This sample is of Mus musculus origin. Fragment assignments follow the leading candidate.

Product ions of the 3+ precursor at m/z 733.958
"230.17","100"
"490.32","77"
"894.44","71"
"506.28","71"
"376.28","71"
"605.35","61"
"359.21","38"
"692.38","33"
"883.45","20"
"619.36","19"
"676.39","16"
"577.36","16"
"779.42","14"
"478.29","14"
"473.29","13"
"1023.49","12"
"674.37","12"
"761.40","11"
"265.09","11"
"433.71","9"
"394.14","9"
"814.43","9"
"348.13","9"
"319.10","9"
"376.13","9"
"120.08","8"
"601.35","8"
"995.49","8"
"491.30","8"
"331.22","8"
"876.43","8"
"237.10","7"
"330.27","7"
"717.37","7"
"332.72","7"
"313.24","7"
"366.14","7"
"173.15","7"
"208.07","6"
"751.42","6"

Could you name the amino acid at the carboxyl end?
Lysine (K)

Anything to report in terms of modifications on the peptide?
Yes, this peptide carries a TMT 6/10/11-plex tag on the N-terminus, phosphorylation on S8, phosphorylation on S9, phosphorylation on S10 and a TMT 6/10/11-plex tag on K14.

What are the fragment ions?
| m/z | ion |
|---|---|
| 376.28 | y1 |
| 490.32 | y2 |
| 619.36 | y3 |
| 676.39 | y4 |
| 359.21 | b1 |
| 506.28 | b2 |
| 605.35 | b3 |
| 692.38 | b4 |
| 779.42 | b5 |
| 894.44 | b6 |
| 1023.49 | b7 |
| 473.29 | y2-17 |
| 601.35 | y3-18 |
| 674.37 | b4-18 |
| 761.40 | b5-18 |
| 876.43 | b6-18 |
| 331.22 | a1 |
| 478.29 | a2 |
| 577.36 | a3 |
| 751.42 | a5 |
| 995.49 | a7 |
| 120.08 | imm(F) |
| 230.17 | whole tag |

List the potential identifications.
[+229.1629]-EFVSSDES[+79.9663]S[+79.9663]S[+79.9663]GENK[+229.1629], confident

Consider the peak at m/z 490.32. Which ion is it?
Ion y2 is the peak at m/z 490.32: the last 2 residues (NK), charge 1+.

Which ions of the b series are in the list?
b1, b2, b3, b4, b5, b6 and b7.